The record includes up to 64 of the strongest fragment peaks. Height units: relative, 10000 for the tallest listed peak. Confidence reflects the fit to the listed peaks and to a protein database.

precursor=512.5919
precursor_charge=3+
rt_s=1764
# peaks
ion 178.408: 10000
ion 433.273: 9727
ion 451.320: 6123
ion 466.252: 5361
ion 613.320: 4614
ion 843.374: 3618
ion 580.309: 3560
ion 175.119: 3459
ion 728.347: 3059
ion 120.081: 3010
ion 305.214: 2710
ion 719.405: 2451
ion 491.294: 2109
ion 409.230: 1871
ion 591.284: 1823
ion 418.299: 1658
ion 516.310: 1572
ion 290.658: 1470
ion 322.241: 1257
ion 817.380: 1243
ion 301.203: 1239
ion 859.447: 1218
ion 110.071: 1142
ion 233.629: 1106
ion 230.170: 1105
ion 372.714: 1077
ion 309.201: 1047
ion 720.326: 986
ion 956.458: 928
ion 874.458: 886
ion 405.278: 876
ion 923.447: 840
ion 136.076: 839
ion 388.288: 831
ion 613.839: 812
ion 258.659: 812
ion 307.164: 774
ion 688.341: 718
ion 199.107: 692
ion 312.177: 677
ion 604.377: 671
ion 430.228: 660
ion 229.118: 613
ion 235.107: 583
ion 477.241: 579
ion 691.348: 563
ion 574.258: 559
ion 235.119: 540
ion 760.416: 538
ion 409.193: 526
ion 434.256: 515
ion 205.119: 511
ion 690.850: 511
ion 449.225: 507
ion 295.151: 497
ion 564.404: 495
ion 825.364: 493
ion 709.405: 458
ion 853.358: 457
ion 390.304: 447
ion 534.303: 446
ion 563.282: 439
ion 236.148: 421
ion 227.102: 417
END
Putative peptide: [TMTpro]-QM[Oxidation]LDDFGPHR
Probability: 0.99
Formula: C60[13C]7H103N17[15N]2O20S; Error: +1.0 ppm; Explained intensity: 53%; Bond coverage: 9 of 9; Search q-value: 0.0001; From protein: Uroporphyrinogen decarboxylase (UROD, P06132); Position in protein: 323-332; Measured neutral mass: 1534.754 Da; Residues whose order the peaks leave open: none
Labelled peaks:
433.273 → b1
466.252 → y4
613.320 → y5
843.374 → y7
580.309 → b2
175.119 → y1
728.347 → y6
120.081 → Imm-F
305.214 → tag ion
409.230 → y3
516.310 → b2-CH4SO
859.447 → b5-CH4SO
110.071 → Imm-H
233.629 → y4(2+)
956.458 → y8
405.278 → a1
923.447 → b5
307.164 → y5(2+)
312.177 → y2
229.118 → internal LD
235.119 → internal PH
205.119 → y3(2+)
449.225 → y4-NH3
295.151 → y2-NH3
825.364 → y7-H2O
563.282 → b2-NH3

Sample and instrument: The sample material stems from Homo sapiens. The protease here was trypsin. The instrument in this experiment was Orbitrap Fusion Lumos; ions were fragmented by HCD.